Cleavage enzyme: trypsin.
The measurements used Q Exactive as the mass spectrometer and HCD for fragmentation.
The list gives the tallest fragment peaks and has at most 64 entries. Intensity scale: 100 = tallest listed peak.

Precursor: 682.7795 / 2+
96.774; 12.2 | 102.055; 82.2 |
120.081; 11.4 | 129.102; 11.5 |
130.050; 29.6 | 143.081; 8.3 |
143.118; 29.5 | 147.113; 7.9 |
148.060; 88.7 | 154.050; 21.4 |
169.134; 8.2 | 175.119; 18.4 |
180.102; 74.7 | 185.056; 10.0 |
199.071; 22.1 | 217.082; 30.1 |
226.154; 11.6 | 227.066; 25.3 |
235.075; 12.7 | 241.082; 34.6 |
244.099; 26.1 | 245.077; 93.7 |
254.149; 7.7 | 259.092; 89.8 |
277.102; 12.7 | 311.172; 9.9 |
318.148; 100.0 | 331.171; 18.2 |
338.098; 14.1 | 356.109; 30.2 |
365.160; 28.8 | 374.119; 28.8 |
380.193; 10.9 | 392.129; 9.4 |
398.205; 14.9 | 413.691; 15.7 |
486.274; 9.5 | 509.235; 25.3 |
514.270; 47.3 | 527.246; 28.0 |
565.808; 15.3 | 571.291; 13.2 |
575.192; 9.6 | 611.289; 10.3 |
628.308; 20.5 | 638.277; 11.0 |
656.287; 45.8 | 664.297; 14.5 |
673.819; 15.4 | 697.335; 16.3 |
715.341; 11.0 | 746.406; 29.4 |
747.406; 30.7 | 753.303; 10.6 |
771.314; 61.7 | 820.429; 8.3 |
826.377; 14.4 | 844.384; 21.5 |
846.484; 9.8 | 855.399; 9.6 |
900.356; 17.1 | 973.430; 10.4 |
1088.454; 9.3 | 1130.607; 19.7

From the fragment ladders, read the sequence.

The precursor appears at m/z 682.7795 with charge 2+; its neutral mass is 1363.544 Da.

For the y series, read from the C-terminus and start from water plus a proton (19.018):
y1 148.060: +129.042 = E
y2 277.102: +129.042 = E
y3 392.129: +115.027 = D
What remains between the final y ion and the whole peptide (MH+)? 972.42 = a gap (residues unknown)

b series, read from the N-terminus, starting from a proton (1.007):
b? 318.148: +317.141 = a gap (residues unknown)
b? 514.270: +196.122 = tentatively P + V, order unknown
b? 571.291: +57.021 = G
b? 628.308: +57.017 = G
b? 715.341: +87.033 = S
b? 844.384: +129.043 = E
b? 973.430: +129.046 = E
b? 1088.454: +115.024 = D
MH+ less water exceeds the last b ion by 258.09, corresponding to possibly E + E

The steps fix [317.141 Da][196.122 Da]GGSEEDEE, where a mass stands for residues that they leave open.

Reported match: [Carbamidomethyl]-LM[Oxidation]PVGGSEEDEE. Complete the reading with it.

317.141 Da is [Carbamidomethyl]-LM[Oxidation], whose residues add up to 317.141.
196.122 Da is PV, whose residues add up to 196.121.
The whole peptide comes to 1363.545 Da, against 1363.544 measured.

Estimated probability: 85%
Peak labels: 318.15 -> b(2), 259.09 -> y(2)-H2O, 148.06 -> y(1), 102.06 -> imm. E, 514.27 -> b(4), 130.05 -> y(1)-H2O, 143.12 -> a(1), 374.12 -> y(3)-H2O, 527.25 -> int PVGGSE, 844.38 -> b(8), 628.31 -> b(6), 697.34 -> b(7)-H2O, 398.21 -> int PVGGS, 826.38 -> b(8)-H2O, 571.29 -> b(5), 277.10 -> y(2), 715.34 -> b(7), 973.43 -> b(9), 311.17 -> int PVGG, 486.27 -> a(4), 392.13 -> y(3), 1088.45 -> b(10), 254.15 -> b(2)-CH4SO